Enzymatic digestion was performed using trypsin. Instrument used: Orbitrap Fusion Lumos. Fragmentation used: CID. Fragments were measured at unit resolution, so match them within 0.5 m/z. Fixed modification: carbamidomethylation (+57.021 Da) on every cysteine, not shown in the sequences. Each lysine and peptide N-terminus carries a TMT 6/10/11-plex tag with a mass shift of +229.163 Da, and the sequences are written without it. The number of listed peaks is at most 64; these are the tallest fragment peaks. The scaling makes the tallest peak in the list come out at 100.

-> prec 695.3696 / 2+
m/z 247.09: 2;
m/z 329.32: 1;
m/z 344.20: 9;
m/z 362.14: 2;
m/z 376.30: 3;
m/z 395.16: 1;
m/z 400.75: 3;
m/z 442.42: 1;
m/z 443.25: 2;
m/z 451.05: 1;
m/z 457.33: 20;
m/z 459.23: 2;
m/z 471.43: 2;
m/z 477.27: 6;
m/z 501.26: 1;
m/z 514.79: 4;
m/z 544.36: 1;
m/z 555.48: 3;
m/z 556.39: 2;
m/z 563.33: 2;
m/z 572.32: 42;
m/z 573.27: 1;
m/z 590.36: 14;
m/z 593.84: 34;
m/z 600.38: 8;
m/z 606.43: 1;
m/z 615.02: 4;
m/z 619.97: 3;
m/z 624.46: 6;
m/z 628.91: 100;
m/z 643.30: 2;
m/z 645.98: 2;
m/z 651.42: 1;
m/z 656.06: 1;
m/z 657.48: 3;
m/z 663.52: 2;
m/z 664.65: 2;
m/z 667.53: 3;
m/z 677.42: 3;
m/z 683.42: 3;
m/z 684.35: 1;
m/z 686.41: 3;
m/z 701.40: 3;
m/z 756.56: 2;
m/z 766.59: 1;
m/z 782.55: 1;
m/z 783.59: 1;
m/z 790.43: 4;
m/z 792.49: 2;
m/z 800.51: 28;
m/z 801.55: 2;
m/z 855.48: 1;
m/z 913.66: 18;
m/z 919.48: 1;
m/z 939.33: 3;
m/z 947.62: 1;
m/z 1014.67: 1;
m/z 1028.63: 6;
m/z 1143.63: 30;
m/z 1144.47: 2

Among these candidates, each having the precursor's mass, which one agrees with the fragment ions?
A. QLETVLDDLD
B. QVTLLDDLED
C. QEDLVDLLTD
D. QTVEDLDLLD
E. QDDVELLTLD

Answer: A (QLETVLDDLD). Matched b and y ions per candidate: 13 for A, 4 for B, 0 for C, 3 for D and 2 for E.

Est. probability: 99%
Peak assignments: 344.20 = y3-H2O; 362.14 = y3; 443.25 = a2; 477.27 = y4; 572.32 = a3; 590.36 = y5; 600.38 = b3; 683.42 = b4-H2O; 686.41 = prec-H2O²⁺; 701.40 = b4; 790.43 = y7; 800.51 = b5; 801.55 = b5 13C; 913.66 = b6; 1028.63 = b7; 1143.63 = b8; 1144.47 = b8 13C